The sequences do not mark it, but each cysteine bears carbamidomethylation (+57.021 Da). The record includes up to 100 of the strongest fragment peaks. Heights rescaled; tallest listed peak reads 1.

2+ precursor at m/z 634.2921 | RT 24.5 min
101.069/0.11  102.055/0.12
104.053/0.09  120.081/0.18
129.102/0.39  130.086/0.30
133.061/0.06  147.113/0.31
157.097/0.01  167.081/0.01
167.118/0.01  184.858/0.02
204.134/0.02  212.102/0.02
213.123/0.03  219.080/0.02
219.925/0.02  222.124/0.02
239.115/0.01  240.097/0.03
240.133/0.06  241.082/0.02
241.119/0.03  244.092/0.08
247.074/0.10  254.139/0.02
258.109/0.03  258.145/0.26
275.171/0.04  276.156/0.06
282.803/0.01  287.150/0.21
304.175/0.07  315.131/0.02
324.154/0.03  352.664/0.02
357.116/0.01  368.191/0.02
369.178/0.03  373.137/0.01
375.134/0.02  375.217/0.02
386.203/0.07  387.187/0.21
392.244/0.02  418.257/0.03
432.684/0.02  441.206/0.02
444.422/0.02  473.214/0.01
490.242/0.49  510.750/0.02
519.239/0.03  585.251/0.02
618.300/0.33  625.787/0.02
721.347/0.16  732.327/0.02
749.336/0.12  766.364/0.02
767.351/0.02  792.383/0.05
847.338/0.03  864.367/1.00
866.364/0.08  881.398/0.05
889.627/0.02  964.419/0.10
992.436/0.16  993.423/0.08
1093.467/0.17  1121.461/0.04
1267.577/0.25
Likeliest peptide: FRADQMDQEK
How sure: very strong
Elemental formula: C52H82N16O19S
Mass error: +2.6 ppm
Bonds covered: 8 of 9
Protein match: Glycine--tRNA ligase (glyQS, A0A0B7GZ58)
Residues: 102-111
Stretches of unproven order: F1-R2
Fragment assignments: 102.055 is imm(E), 104.053 is imm(M), 120.081 is imm(F), 129.102 is y1-H2O, 130.086 is y1-NH3, 147.113 is y1, 219.080 is int MD-CO, 240.097 is int QE-H2O, 244.092 is int DQ, 247.074 is int MD, 258.109 is int QE, 258.145 is y2-H2O, 276.156 is y2, 287.150 is b2-NH3, 304.175 is b2, 315.131 is int ADQ, 373.137 is int DQE, 375.134 is int DQM, 375.217 is b3, 386.203 is y3-H2O, 387.187 is y3-NH3, 432.684 is b7++, 473.214 is b4-NH3, 490.242 is b4, 519.239 is y4, 618.300 is b5, 625.787 is precursor-NH3++, 721.347 is a6, 732.327 is b6-NH3, 749.336 is b6, 847.338 is b7-NH3, 864.367 is b7, 964.419 is y8, 992.436 is b8, 1093.467 is a9, 1121.461 is b9, 1267.577 is precursor

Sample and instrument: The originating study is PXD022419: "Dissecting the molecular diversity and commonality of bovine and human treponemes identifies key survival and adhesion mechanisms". The sample: material: cell pellet. Digested with trypsin. The data come from Q Exactive.